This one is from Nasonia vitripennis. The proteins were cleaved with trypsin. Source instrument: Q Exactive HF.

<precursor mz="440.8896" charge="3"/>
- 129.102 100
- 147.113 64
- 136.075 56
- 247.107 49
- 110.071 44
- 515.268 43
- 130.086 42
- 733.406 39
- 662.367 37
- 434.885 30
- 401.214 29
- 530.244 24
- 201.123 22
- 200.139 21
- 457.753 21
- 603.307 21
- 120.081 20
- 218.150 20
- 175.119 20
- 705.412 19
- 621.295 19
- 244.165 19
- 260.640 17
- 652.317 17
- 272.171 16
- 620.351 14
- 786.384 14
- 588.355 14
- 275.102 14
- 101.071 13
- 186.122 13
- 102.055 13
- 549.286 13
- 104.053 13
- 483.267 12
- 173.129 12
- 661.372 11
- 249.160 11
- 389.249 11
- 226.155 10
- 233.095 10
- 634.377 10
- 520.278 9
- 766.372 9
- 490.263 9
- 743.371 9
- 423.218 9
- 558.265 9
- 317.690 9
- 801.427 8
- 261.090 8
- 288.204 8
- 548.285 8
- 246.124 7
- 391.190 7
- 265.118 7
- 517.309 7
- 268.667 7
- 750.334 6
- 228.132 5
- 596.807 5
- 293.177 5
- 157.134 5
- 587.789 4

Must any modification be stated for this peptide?
No, none to report.

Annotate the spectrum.
147.113 (y1+), 244.165 (y2+), 293.177 (y5++), 801.427 (y7+), 401.214 (y7++), 457.753 (y8++), 515.268 (y9++), 596.807 (y10++), 621.295 (b5+), 587.789 (b10++), 129.102 (y1-H2O+), 130.086 (y1-NH3+), 226.155 (y2-H2O+), 275.102 (b2-NH3+), 530.244 (b9-H2O++), 101.071 (a1+), 434.885 (p-H2O+++), 136.075 (immonium Y)

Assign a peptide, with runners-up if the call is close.
QYDITDRANPK
Confidence in the match: confident
Other contenders: nothing close